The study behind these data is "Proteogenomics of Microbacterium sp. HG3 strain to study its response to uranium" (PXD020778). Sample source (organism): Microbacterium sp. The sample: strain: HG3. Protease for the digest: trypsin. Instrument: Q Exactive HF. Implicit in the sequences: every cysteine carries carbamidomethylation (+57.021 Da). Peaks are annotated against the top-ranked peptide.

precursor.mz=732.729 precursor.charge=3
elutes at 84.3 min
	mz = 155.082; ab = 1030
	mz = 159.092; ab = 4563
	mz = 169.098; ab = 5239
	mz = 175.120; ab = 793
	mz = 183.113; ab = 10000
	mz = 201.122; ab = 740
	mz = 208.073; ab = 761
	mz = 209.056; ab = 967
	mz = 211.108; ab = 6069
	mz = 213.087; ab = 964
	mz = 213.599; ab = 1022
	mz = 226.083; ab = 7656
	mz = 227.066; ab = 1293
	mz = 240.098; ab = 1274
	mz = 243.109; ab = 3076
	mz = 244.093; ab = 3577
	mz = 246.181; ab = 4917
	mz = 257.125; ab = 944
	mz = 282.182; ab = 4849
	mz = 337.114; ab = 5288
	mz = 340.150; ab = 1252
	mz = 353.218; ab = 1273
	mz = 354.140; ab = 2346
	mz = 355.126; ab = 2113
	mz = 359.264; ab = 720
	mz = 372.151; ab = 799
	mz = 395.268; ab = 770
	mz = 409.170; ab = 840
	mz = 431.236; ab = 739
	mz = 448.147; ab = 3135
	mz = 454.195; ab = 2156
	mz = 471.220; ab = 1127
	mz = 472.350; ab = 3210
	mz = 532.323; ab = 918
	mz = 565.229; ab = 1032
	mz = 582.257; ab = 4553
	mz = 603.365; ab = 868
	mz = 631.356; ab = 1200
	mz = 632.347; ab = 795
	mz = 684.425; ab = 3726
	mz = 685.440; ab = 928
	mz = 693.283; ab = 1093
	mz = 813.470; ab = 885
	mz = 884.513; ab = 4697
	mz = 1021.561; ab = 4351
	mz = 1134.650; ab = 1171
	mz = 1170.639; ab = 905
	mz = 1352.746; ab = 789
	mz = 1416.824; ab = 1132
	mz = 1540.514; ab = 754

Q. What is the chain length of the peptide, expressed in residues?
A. 20 residues in total.

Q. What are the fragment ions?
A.
* 246.181 = y2
* 359.264 = y3
* 472.350 = y4
* 684.425 = y6
* 813.470 = y7
* 884.513 = y8
* 1021.561 = y9
* 1134.650 = y10
* 211.108 = b2
* 340.150 = b3
* 454.195 = b4
* 582.257 = b5
* 565.229 = b5-NH3
* 693.283 = b6-NH3
* 183.113 = a2
* 169.098 = internal AP
* 213.087 = internal PD
* 226.083 = internal EN-H2O
* 243.109 = internal NQ
* 244.093 = internal EN
* 257.125 = internal QQ
* 282.182 = internal PAL
* 353.218 = internal APAL
* 354.140 = internal ENQ-H2O
* 372.151 = internal ENQ
* 395.268 = internal PALL
* 471.220 = internal VENQ
* 532.323 = internal PALLH

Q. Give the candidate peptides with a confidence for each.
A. (pyro)-QVENQQAPALLHAEPDLLVK
P(correct): 0.99
Other contenders: n/a

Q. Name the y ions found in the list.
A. y2, y3, y4, y6, y7, y8, y9 and y10.